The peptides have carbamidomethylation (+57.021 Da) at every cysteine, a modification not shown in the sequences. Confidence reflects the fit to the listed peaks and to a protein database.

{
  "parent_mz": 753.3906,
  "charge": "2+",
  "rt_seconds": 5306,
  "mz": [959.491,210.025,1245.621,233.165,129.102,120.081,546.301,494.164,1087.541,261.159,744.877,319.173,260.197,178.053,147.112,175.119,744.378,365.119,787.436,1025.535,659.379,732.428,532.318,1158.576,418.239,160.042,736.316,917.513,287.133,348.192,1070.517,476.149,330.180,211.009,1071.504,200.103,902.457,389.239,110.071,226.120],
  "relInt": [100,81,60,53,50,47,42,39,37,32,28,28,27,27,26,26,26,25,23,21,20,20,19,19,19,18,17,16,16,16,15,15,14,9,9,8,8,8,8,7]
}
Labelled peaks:
* 120.081 = Imm-F
* 175.119 = y1
* 200.103 = internal AQ
* 233.165 = a2
* 261.159 = b2
* 287.133 = internal SAQ
* 319.173 = y3
* 330.180 = b3-H2O
* 348.192 = b3
* 418.239 = y4
* 546.301 = y6
* 659.379 = y7
* 744.378 = p-H2O++
* 744.877 = p-NH3++
* 787.436 = y8
* 902.457 = y9
* 959.491 = y10
* 1070.517 = b11-H2O
* 1071.504 = b11-NH3
* 1087.541 = y11
* 1158.576 = y12
* 1245.621 = y13
Best hit: FLSAQGDQLGAVGSR
Match confidence: 99%
Alternative assignments: -
Formula: C64H104N20O22; Calculated mass: 1504.7634 Da; Precursor error: +2.2 ppm; Cleavages seen: 11 of 14; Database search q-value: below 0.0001; From protein: GM14617p (Mccc1, Q9V9T5); Residues: 611-625; Precursor neutral mass: 1504.767 Da; Order not fixed by the main ion series: F1-L2, G10-A11, G13-S14

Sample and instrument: Sample: Drosophila melanogaster. Recorded for this sample: material: whole larvae lysate; extract: anti-Myc immunoprecipitation. Protein cleavage by trypsin. Spectra from Q Exactive.